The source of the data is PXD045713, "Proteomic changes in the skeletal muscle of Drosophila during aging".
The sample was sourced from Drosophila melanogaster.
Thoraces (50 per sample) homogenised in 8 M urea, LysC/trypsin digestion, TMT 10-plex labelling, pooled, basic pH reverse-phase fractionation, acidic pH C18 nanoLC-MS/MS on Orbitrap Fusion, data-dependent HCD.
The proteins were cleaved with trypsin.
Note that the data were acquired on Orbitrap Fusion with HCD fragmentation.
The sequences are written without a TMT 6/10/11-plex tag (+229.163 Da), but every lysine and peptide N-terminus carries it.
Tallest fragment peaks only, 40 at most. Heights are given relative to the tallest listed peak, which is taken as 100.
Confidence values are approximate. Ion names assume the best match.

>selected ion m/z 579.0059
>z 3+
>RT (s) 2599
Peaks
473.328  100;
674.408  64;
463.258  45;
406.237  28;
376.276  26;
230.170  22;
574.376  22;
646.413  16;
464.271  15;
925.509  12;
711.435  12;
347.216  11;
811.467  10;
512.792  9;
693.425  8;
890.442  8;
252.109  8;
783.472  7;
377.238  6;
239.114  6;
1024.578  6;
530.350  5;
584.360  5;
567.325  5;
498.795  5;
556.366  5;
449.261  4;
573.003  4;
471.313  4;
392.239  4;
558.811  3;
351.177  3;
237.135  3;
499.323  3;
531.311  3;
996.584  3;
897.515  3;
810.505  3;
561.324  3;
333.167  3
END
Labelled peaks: y1 = 376.276 | y2 = 473.328 | y3 = 574.376 | y4 = 711.435 | y5 = 810.505 | y7²⁺ = 531.311 | b1 = 377.238 | b2 = 464.271 | b3 = 561.324 | b4 = 674.408 | b5 = 811.467 | b5²⁺ = 406.237 | b6 = 925.509 | b6²⁺ = 463.258 | b7 = 1024.578 | b7²⁺ = 512.792 | y3-H2O = 556.366 | y4-H2O = 693.425 | y4-H2O²⁺ = 347.216 | a4 = 646.413 | a5 = 783.472 | a6 = 897.515 | a7 = 996.584 | p-H2O³⁺ = 573.003 | internal VH = 237.135 | internal HT = 239.114 | internal HN = 252.109 | internal HNV = 351.177 | intact tag = 230.170
Rank 1: FSPLHNVHTPK, probability 99%
Mods: only the fixed ones | Elemental formula: C75[13C]8H129N19[15N]2O19 | Precursor error: -1.4 ppm | Intensity explained: 90% | Bonds covered: 10 of 10 | Neutral mass: 1733.996 Da | Residues whose order the peaks leave open: none